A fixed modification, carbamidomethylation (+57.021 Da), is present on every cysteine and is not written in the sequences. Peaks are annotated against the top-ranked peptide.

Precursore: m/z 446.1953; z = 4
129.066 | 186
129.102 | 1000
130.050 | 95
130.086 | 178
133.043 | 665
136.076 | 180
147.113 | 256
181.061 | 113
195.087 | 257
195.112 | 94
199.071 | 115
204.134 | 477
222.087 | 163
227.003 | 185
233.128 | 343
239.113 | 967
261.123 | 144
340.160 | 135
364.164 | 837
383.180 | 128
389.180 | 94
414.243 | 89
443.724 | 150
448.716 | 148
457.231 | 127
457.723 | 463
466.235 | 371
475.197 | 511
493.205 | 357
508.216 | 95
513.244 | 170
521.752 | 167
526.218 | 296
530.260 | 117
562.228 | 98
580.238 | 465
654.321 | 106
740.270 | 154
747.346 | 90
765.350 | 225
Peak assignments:
y1-H2O	129.102
b2	239.113
y3	364.164
Imm-C(cam)	133.043
y4-H2O	475.197
y2	204.134
y5	580.238
b8++	457.723
y4	493.205
internal PY-CO	233.128
b5	526.218
y1	147.113
Imm-Y	136.076
y1-NH3	130.086
b9-NH3++	513.244
b9++	521.752
y6	740.270
b8-H2O++	448.716
internal PY	261.123
b3	340.160
b6	654.321
y5-H2O	562.228
b5-H2O	508.216
internal PYQ	389.180
Proposed peptides: {"THTGEKPYQCSECGK": 0.99}
PTMs: only the fixed ones
Theoretical neutral mass: 1780.7509 Da
Intensity explained: 77%
Backbone bonds with an ion: 11 of 14
Observed mass: 1780.752 Da
Order taken from the database: T1-H2, G4-E5, P7-Y8

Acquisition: Material from Homo sapiens was analysed. enzyme=trypsin. Setup: Orbitrap Exploris 480, HCD.